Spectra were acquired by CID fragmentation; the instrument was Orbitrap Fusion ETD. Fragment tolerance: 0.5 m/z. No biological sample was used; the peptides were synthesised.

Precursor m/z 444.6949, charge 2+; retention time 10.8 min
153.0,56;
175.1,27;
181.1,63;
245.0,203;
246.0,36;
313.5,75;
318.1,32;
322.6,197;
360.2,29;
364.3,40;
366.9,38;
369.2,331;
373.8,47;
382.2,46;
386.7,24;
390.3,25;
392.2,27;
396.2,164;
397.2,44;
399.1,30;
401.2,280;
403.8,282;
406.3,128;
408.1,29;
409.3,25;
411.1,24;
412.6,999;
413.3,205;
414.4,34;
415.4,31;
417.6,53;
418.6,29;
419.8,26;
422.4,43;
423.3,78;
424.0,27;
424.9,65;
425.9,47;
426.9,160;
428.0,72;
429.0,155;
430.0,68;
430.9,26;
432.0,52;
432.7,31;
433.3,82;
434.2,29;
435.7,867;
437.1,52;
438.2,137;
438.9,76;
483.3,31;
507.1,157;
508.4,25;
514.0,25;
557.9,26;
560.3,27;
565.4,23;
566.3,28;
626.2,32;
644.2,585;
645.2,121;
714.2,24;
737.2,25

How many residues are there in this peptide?
7 residues long.

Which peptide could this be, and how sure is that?
PM[+15.9949]HTC[+57.0215]AR
Est. probability: 0.99

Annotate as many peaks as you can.
* 175.1 = y1
* 406.3 = y3
* 507.1 = y4
* 644.2 = y5
* 322.6 = y5++
* 396.2 = y6++
* 245.0 = b2
* 382.2 = b3
* 483.3 = b4
* 714.2 = b6
* 435.7 = p-H2O++
* 645.2 = y5 iso1

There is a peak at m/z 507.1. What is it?
The peak at m/z 507.1 belongs to y4, i.e. the last 4 residues (TCAR), charge 1+.

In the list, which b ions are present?
b2, b3, b4 and b6.

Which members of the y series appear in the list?
y1, y3, y4, y5 and y6.